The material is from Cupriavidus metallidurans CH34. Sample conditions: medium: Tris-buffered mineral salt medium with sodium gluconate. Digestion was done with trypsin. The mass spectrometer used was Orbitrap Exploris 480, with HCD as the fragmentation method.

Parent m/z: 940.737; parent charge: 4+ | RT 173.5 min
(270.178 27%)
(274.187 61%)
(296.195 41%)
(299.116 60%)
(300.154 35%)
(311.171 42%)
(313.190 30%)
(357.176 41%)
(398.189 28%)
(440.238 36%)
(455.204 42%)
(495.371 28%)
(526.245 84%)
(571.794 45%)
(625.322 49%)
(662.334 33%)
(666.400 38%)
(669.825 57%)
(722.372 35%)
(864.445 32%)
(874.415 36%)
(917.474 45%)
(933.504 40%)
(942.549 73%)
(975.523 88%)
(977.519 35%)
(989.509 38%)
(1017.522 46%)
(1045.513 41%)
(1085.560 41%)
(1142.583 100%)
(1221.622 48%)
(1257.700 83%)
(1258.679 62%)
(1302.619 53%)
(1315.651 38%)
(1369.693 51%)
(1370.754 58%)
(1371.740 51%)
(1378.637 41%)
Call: ALDLESLAGRPITEIFVGLADYIC[+57.0215]PGAGTVDEGIAR (0.60)
Precursor neutral mass: 3758.919 Da
Peak identities:
300.154	b3
357.176	internal GLAD
571.794	y12²⁺
874.415	y17-NH3²⁺
917.474	y9
933.504	b18-NH3²⁺
1017.522	y20²⁺
1045.513	y11
1142.583	y12
1302.619	y13